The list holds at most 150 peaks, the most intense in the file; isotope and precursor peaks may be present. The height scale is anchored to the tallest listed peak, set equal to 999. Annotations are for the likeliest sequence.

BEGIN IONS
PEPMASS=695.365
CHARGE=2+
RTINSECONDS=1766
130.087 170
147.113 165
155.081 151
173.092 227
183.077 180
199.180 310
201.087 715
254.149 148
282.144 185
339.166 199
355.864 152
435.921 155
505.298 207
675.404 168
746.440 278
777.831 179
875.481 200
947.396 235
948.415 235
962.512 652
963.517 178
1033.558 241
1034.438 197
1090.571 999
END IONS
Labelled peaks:
y1 +K 147.113
y4 +TEK 505.298
y6 +AV 675.404
y7 +A 746.440
y8 +E 875.481
y9 +S 962.512
y10 +A 1033.558
y11 +G 1090.571
b2 +EA 201.087
y1-NH3 130.087
b2-H2O 183.077
b3-H2O 282.144
b4-H2O 339.166
a2 173.092
y9 iso1 963.517
Possible peptides: {"EAVGASEAAVTEKK": "99%"}
Formula: C58H100N16O23 | Bonds covered: 9 of 13 | Measured neutral mass: 1388.715 Da | Residues the ladder does not order: E1-A2, A9-V10, T11-K13

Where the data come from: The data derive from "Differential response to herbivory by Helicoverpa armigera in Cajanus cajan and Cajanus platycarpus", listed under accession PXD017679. The biological source of the sample is Cajanus cajan. Experimental condition: material: leaf. Proteins were proteolysed with trypsin. Which instrument? Q Exactive HF.